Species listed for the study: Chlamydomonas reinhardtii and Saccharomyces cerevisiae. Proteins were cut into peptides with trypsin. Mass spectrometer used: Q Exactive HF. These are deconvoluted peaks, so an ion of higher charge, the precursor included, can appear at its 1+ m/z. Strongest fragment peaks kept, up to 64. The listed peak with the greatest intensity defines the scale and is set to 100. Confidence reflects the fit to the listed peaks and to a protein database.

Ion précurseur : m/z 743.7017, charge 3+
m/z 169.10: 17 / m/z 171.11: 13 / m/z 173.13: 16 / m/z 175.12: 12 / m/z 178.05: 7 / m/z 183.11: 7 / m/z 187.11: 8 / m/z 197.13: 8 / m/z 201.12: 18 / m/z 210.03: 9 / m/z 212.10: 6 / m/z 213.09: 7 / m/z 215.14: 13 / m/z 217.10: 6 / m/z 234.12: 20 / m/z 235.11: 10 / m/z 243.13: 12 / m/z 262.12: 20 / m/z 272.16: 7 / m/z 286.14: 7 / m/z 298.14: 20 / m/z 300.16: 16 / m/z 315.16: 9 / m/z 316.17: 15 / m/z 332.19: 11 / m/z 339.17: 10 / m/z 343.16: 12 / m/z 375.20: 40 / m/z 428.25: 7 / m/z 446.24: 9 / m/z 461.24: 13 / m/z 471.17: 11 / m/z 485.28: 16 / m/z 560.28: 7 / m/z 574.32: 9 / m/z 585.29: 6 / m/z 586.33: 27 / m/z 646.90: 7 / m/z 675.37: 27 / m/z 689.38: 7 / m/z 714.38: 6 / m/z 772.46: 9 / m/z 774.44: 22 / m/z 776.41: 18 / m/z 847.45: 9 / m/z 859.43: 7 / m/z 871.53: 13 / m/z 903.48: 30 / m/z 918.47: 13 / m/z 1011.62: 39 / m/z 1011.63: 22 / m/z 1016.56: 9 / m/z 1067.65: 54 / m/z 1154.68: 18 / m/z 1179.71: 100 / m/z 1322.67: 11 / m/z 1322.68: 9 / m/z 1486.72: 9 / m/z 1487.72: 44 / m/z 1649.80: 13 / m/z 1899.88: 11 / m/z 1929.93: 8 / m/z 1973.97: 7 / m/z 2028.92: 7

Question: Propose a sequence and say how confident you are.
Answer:
1. NFLAPAEPDEEIEVTIEQGK 0.99

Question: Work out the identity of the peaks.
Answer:
* 187.11 = y2-NH3
* 234.12 = a2
* 262.12 = b2
* 298.14 = int. PAE
* 315.16 = y3-NH3
* 332.19 = y3
* 375.20 = b3
* 446.24 = b4
* 461.24 = y4
* 471.17 = int. EPDE
* 574.32 = y5
* 675.37 = y6
* 774.44 = y7
* 903.48 = y8
* 1016.56 = y9
* 1486.72 = y13

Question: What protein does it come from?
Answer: Pyruvate carboxylase 2 (PYC2, P32327, Saccharomyces cerevisiae), residues 1028 to 1047.